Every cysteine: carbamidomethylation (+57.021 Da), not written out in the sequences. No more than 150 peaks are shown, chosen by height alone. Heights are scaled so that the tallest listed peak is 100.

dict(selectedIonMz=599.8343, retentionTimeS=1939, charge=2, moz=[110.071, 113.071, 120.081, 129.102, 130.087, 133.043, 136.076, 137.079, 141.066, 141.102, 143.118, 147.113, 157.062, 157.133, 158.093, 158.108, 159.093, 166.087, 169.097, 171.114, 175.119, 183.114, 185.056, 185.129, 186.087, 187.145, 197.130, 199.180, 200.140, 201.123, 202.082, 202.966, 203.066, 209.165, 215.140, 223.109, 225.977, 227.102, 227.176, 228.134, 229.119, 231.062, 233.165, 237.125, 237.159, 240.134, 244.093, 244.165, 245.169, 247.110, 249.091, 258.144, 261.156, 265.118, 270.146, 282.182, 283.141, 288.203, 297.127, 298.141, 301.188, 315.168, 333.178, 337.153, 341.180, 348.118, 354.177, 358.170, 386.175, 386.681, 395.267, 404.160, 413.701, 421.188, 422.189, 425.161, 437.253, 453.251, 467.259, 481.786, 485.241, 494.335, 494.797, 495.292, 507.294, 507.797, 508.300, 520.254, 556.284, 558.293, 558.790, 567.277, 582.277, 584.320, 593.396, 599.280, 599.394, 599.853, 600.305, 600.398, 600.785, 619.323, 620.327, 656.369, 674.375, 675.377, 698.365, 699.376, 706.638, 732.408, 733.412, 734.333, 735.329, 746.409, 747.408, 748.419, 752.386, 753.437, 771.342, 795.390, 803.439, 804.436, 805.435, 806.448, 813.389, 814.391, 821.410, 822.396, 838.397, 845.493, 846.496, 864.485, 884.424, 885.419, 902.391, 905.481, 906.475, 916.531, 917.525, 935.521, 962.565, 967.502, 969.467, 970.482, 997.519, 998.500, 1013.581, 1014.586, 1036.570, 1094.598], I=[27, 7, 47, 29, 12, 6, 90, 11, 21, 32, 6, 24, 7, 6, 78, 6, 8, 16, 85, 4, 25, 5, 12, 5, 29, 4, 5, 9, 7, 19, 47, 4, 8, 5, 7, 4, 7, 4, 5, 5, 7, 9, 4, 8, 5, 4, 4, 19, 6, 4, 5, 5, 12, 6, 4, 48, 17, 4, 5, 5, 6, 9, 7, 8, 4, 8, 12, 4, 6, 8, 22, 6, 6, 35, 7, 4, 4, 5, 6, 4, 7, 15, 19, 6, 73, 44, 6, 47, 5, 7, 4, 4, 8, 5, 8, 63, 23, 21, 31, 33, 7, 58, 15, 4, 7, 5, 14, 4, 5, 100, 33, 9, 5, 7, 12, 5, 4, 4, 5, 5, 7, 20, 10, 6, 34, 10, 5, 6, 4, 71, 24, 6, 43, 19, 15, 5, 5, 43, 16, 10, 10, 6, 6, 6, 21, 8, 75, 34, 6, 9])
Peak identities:
| m/z | ion |
|---|---|
| 147.113 | y1 |
| 261.156 | y2 |
| 421.188 | y3 |
| 520.254 | y4 |
| 619.323 | y5 |
| 732.408 | y6 |
| 845.493 | y7 |
| 916.531 | y8 |
| 1013.581 | y9 |
| 507.294 | y9^2 |
| 186.087 | b2 |
| 283.141 | b3 |
| 354.177 | b4 |
| 467.259 | b5 |
| 129.102 | y1-18 |
| 130.087 | y1-17 |
| 404.160 | y3-17 |
| 337.153 | b4-17 |
| 158.093 | a2 |
| 240.134 | internal-APA |
| 282.182 | internal-PAI |
| 395.267 | internal-PAIL |
| 494.335 | internal-PAILV |
| 133.043 | Imm-C(cam) |
| 422.189 | y3 M+1 |
| 507.797 | y9^2 M+1 |
| 508.300 | y9^2 M+2 |
| 620.327 | y5 M+1 |
| 733.412 | y6 M+1 |
| 846.496 | y7 M+1 |
| 1014.586 | y9 M+1 |
Call: NAPAILVVCNK - 0.99
Calculated mass: 1197.6540 Da
Error: +0.1 ppm
Intensity explained: 42%
Bond coverage: 9 of 10
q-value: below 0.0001
Neutral mass: 1197.654 Da
Residues whose order the peaks leave open: N1-A2

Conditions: The sample was taken from Scophthalmus maximus. Sample details: material: liver lipid droplets; time: 48 hours post-injection; treatment: PBS injection (control). Proteins were proteolysed with trypsin. Recorded with HCD fragmentation (instrument: Q Exactive HF).